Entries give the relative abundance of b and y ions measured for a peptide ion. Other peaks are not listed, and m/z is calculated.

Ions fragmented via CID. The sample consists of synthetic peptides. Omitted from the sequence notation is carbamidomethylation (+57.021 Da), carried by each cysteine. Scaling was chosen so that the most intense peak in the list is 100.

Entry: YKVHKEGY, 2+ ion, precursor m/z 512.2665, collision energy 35
182.0812: 8 "y1"
239.1026: 7 "y2"
292.1656: 43 "b2"
368.1452: 3 "y3"
391.2340: 29 "b3"
393.2189: 11 "b6++"
421.7296: 20 "b7++"
430.7349: 34 "y7++"
496.2402: 37 "y4"
528.2929: 11 "b4"
633.2991: 64 "y5"
656.3879: 11 "b5"
732.3675: 100 "y6"
785.4304: 8 "b6"
842.4519: 2 "b7"
860.4625: 3 "y7"

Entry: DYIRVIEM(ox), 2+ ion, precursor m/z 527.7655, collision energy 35
166.0532: 16 "y1"
279.0975: 24 "b2"
295.0958: 38 "y2"
380.7213: 1 "b6++"
388.7204: 3 "y6++"
392.1816: 8 "b3"
408.1799: 12 "y3"
445.2425: 3 "b7++"
470.2520: 6 "y7++"
507.2483: 11 "y4"
548.2827: 11 "b4"
647.3511: 14 "b5"
663.3494: 29 "y5"
760.4352: 100 "b6"
776.4335: 38 "y6"
889.4778: 52 "b7"

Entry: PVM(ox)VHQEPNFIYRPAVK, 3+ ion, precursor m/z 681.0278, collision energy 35
344.1638: 28 "b3"
354.6785: 6 "b6++"
367.2214: 6 "y6++"
414.2711: 12 "y4"
419.1998: 6 "b7++"
423.7634: 6 "y7++"
443.2323: 16 "b4"
497.2976: 12 "y8++"
524.7477: 19 "b9++"
554.3191: 6 "y9++"
570.3722: 12 "y5"
580.2912: 25 "b5"
598.2819: 38 "b10++"
602.8455: 100 "y10++"
654.8239: 19 "b11++"
667.3668: 19 "y11++"
708.3497: 9 "b6"
731.3961: 25 "y12++"
733.4355: 47 "y6"
799.9255: 91 "y13++"
814.4061: 16 "b13++"
837.3923: 41 "b7"
846.5196: 25 "y7"
849.4597: 50 "y14++"
898.4510: 19 "b15++"
922.9774: 72 "y15++"
934.4451: 16 "b8"
947.9853: 78 "b16++"
972.5117: 9 "y16++"
993.5880: 22 "y8"
1048.4880: 6 "b9"
1204.6837: 9 "y10"

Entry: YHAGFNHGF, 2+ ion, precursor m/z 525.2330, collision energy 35
166.0863: 3 "y1"
223.1077: 3 "y2"
301.1295: 88 "b2"
360.1666: 4 "y3"
372.1666: 25 "b3"
414.1828: 18 "b7++"
429.1881: 6 "b4"
442.6935: 36 "b8++"
443.7014: 36 "y8++"
474.2096: 3 "y4"
576.2565: 3 "b5"
621.2780: 3 "y5"
678.2994: 28 "y6"
690.2994: 5 "b6"
749.3365: 100 "y7"
827.3583: 4 "b7"

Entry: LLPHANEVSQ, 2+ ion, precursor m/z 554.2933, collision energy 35
227.1754: 9 "b2"
234.1084: 38 "y2"
333.1768: 7 "y3"
388.2085: 1 "b7++"
437.7427: 4 "b8++"
441.2092: 22 "y8++"
461.2871: 7 "b4"
462.2195: 10 "y4"
481.2587: 9 "b9++"
497.7513: 11 "y9++"
532.3242: 11 "b5"
576.2624: 3 "y5"
646.3671: 8 "b6"
647.2995: 7 "y6"
775.4097: 18 "b7"
874.4781: 100 "b8"
881.4112: 46 "y8"
961.5101: 46 "b9"

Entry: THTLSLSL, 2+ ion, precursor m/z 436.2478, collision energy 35
132.1019: 22 "y1"
219.1339: 68 "y2"
227.1264: 2 "b4++"
239.1139: 3 "b2"
270.6425: 2 "b5++"
332.2180: 8 "y3"
340.1616: 2 "b3"
370.7005: 26 "b7++"
385.7240: 11 "y7++"
419.2500: 22 "y4"
453.2456: 7 "b4"
532.3341: 2 "y5"
540.2776: 12 "b5"
633.3818: 3 "y6"
653.3617: 85 "b6"
740.3937: 100 "b7"

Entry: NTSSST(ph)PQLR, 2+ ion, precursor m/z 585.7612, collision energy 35
175.1190: 8 "y1"
216.0979: 48 "b2"
288.2030: 8 "y2"
303.1299: 8 "b3"
390.1619: 13 "b4"
391.1838: 4 "y6++"
416.2616: 5 "y3"
434.6999: 11 "y7++"
477.1940: 11 "b5"
478.2159: 23 "y8++"
513.3143: 100 "y4"
528.7397: 82 "y9++"
658.2079: 9 "b6"
694.3284: 18 "y5"
755.2607: 2 "b7"
781.3604: 49 "y6"
868.3924: 68 "y7"
883.3193: 6 "b8"
955.4244: 98 "y8"
996.4034: 6 "b9"

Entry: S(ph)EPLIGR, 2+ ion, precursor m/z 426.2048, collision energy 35
175.1190: 7 "y1"
232.1404: 54 "y2"
278.1843: 87 "y5++"
297.0482: 26 "b2"
342.7056: 1 "y6++"
345.2245: 20 "y3"
394.1010: 10 "b3"
458.3085: 11 "y4"
507.1851: 12 "b4"
555.3613: 100 "y5"
620.2691: 34 "b5"
677.2906: 3 "b6"

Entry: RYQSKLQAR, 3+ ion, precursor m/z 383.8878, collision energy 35
175.1190: 19 "y1"
187.6110: 1 "y3++"
224.6188: 1 "b3++"
244.1530: 12 "y4++"
246.1561: 10 "y2"
308.2005: 10 "y5++"
320.1717: 15 "b2"
332.1823: 10 "b5++"
351.7165: 15 "y6++"
374.2146: 100 "y3"
388.7243: 3 "b6++"
448.2303: 25 "b3"
452.7536: 11 "b7++"
487.2987: 69 "y4"
488.2722: 21 "b8++"
497.2774: 14 "y8++"
535.2623: 21 "b4"
615.3937: 3 "y5"
663.3573: 12 "b5"
702.4257: 3 "y6"

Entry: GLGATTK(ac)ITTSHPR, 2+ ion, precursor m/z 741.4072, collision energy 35
228.1343: 1 "b3"
272.1717: 42 "y2"
299.1714: 2 "b4"
400.2191: 4 "b5"
409.2306: 31 "y3"
491.2774: 2 "y8++"
496.2627: 33 "y4"
501.2667: 2 "b6"
537.2955: 1 "b11++"
541.8013: 11 "y9++"
592.3251: 24 "y10++"
597.3104: 44 "y5"
605.8250: 2 "b12++"
627.8437: 10 "y11++"
654.3513: 4 "b13++"
656.3544: 41 "y12++"
671.3723: 8 "b7"
698.3580: 100 "y6"
712.8964: 6 "y13++"
784.4564: 11 "b8"
811.4421: 73 "y7"
885.5040: 10 "b9"
981.5476: 37 "y8"
986.5517: 4 "b10"
1073.5837: 6 "b11"
1082.5953: 37 "y9"
1183.6429: 26 "y10"
1210.6426: 48 "b12"
1307.6954: 5 "b13"
1311.7015: 2 "y12"

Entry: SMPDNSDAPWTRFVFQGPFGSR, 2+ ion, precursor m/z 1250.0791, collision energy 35
620.3151: 2 "y6"
699.8675: 2 "y12++"
841.4335: 9 "y14++"
876.9521: 100 "y15++"
895.4421: 6 "y8"
934.4656: 2 "y16++"
977.9816: 2 "y17++"
994.5105: 2 "y9"
1035.0031: 45 "y18++"
1092.5165: 2 "y19++"
1141.0428: 2 "y20++"
1141.5789: 6 "y10"
1206.5631: 9 "y21++"
1297.6801: 1 "y11"
1358.5793: 2 "b12"
1604.7162: 2 "b14"
1751.7847: 1 "b15"
1879.8431: 3 "b16"

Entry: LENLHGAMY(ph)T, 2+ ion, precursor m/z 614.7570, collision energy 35
243.1339: 5 "b2"
357.1768: 3 "b3"
363.0952: 20 "y2"
368.1928: 2 "b7++"
433.7131: 3 "b8++"
470.2609: 2 "b4"
493.6937: 3 "y8++"
494.1357: 11 "y3"
555.2279: 100 "b9++"
558.2150: 6 "y9++"
565.1728: 10 "y4"
607.3198: 8 "b5"
622.1942: 1 "y5"
664.3413: 4 "b6"
735.3784: 15 "b7"
759.2532: 4 "y6"
866.4189: 50 "b8"
872.3372: 2 "y7"
986.3801: 10 "y8"
1109.4486: 7 "b9"
1115.4227: 1 "y9"

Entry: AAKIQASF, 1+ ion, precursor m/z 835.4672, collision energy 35
253.1183: 3 "y2"
271.1765: 4 "b3"
324.1554: 5 "y3"
384.2605: 35 "b4"
452.2140: 17 "y4"
512.3191: 39 "b5"
565.2980: 25 "y5"
583.3562: 89 "b6"
670.3882: 100 "b7"
693.3930: 32 "y6"
764.4301: 1 "y7"

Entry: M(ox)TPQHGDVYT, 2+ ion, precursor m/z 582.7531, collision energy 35
249.0903: 6 "b2"
283.1288: 27 "y2"
382.1973: 6 "y3"
392.1581: 2 "b7++"
410.1852: 5 "y7++"
441.6924: 12 "b8++"
458.7116: 5 "y8++"
474.2017: 8 "b4"
497.2242: 6 "y4"
509.2354: 72 "y9++"
523.2240: 100 "b9++"
554.2457: 20 "y5"
611.2606: 2 "b5"
668.2820: 1 "b6"
691.3046: 6 "y6"
783.3090: 10 "b7"
819.3632: 4 "y7"
882.3774: 76 "b8"
916.4159: 22 "y8"
1017.4636: 7 "y9"
1045.4408: 18 "b9"